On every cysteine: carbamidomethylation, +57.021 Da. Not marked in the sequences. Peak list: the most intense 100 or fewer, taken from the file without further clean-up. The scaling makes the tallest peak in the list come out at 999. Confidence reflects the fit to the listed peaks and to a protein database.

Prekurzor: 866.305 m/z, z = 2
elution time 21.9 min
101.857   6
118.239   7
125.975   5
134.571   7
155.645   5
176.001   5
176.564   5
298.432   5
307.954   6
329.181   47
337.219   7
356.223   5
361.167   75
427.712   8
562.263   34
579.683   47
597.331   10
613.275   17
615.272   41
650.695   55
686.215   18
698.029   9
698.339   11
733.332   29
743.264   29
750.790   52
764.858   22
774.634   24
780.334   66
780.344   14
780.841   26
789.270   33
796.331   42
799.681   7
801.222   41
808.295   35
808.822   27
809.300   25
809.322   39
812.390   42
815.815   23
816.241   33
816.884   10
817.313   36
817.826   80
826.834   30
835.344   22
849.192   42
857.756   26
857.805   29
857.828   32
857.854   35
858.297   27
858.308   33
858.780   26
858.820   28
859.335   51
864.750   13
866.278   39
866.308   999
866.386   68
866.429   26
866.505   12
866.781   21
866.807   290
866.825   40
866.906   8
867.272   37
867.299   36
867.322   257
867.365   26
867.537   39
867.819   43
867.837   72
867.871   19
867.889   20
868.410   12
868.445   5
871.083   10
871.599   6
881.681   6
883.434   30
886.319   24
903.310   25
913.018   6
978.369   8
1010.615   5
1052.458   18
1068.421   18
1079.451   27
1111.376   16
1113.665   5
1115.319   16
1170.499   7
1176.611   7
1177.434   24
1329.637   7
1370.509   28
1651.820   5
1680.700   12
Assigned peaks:
y(3) 361.167
b(11)++ 650.695
b(12)++ 686.215
b(14)-H3PO4++ 750.790
y(8) 812.390
p-H3PO4++ 817.313
y(12) 1370.509
Peptide matches:
* HGS[Phospho]Y[Phospho]EDAVHSGALND - fairly high, 85%
* other - very low, 15%
Mods: phosphorylation on S3 and phosphorylation on Y4
Elemental formula: C65H96N20O32P2
Protein: T-complex protein 1 subunit alpha (TCP1, P17987)
Protein positions: 542-556
Residues whose order the peaks leave open: H1-S3, Y4-A7, V8-G11, L13-D15

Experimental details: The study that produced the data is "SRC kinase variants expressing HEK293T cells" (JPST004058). The sample comes from Homo sapiens. Experimental condition: strain: HEK293T; material: cell lysate; extract: TiO2 phosphopeptide enrichment. The digesting enzyme was trypsin.